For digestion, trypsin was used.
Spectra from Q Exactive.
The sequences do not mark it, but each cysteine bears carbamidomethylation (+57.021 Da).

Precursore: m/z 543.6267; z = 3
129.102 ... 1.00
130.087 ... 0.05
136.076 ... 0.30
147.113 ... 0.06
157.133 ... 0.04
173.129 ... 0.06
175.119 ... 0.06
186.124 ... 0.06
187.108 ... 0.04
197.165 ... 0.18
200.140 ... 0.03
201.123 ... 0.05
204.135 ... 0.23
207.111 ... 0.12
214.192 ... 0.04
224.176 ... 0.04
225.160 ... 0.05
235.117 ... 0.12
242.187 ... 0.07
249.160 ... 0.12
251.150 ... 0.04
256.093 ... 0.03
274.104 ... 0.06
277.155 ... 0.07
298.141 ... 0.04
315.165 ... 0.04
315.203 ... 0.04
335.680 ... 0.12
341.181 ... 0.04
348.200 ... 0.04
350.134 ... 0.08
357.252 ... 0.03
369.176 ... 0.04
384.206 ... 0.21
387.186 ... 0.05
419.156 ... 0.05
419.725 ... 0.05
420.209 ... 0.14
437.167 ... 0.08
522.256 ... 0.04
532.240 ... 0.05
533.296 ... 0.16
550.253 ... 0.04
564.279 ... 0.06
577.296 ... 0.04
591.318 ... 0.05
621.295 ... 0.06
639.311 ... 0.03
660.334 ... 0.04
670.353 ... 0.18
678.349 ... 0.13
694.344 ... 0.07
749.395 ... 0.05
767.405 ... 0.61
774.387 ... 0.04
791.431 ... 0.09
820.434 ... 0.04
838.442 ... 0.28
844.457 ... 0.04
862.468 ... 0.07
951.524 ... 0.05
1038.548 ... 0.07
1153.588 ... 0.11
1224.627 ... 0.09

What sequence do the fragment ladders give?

For the precursor at m/z 543.6267 in charge state 3+, the neutral mass is 1627.858 Da.

In the y series, reading runs from the C-terminus and begins at water plus a proton (19.018):
y1 147.113: +128.095 = K
y2 204.135: +57.022 = G
y4 420.209: +216.074 = maybe D + T, or E + S; order not shown
y5 533.296: +113.087 = L/I
y6 670.353: +137.057 = H
y7 767.405: +97.052 = P
y8 838.442: +71.037 = A
y9 951.524: +113.082 = L/I
y11 1153.588: +202.064 = maybe A + M, or D + S; order not shown
y12 1224.627: +71.039 = A
Difference between MH+ and the last y ion: 404.24 = an unresolved gap

The b series goes from the N-terminus, and its starting value is a proton (1.007):
b2 242.187: +241.180 = maybe K + L/I; order not shown
b? 591.318: +349.131 = maybe W + Y; order not shown
b? 678.349: +87.031 = S
b? 791.431: +113.082 = L/I
b? 862.468: +71.037 = A

Across the two ladders, b 242.187 to the complement of y 1224.627: 163.06 = Y
Across the two ladders, b 591.318 to the complement of y 1153.588: 115.03 = D

That gives (241.180 Da)YADSLAPHL(216.074 Da)GK; these steps do not settle the rest. I and L are not distinguished.

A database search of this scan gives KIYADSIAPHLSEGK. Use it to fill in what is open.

241.180: KI, 241.179 by calculation
216.074: SE, 216.075 by calculation
Its calculated mass is 1627.857 Da, and the precursor gives 1627.858.

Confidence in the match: 99%
Assigned peaks: y(1)-H2O = 129.10; y(1)-NH3 = 130.09; Imm-Y = 136.08; y(1) = 147.11; internal-SI-CO = 173.13; y(2)-H2O = 186.12; y(2)-NH3 = 187.11; internal-SI = 201.12; y(2) = 204.14; a(2) = 214.19; b(2)-H2O = 224.18; b(2)-NH3 = 225.16; internal-PH = 235.12; b(2) = 242.19; internal-IY-CO = 249.16; internal-HL = 251.15; internal-ADS-H2O = 256.09; internal-ADS = 274.10; internal-IY = 277.16; y(3)-H2O = 315.17; y(6) 2+ = 335.68; internal-YAD = 350.13; y(7) 2+ = 384.21; internal-ADSI = 387.19; y(8) 2+ = 419.73; y(4) = 420.21; internal-YADS = 437.17; y(5) = 533.30; internal-PHLSE = 564.28; y(11) 2+ = 577.30; b(5) = 591.32; b(6)-H2O = 660.33; y(6) = 670.35; b(6) = 678.35; y(13) 2+ = 694.34; y(7)-H2O = 749.40; y(7) = 767.41; b(7) = 791.43; y(8)-H2O = 820.43; y(8) = 838.44; b(8)-H2O = 844.46; b(8) = 862.47; y(9) = 951.52; y(11) = 1153.59; y(12) = 1224.63